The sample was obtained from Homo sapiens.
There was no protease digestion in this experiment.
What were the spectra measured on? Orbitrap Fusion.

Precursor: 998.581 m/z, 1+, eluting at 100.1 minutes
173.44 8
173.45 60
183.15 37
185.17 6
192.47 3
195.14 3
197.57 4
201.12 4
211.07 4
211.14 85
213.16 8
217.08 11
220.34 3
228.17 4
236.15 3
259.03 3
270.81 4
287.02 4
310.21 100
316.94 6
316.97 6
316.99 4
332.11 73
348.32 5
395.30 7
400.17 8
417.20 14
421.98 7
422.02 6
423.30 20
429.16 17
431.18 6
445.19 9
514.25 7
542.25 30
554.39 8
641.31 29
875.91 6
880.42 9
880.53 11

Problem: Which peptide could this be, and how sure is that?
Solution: SEDIPIVII 95%

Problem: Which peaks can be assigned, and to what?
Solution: {"554.39": "y5", "217.08": "b2", "332.11": "b3", "445.19": "b4", "542.25": "b5", "417.20": "a4", "514.25": "a5", "310.21": "int(PIV)", "423.30": "int(IPIV)"}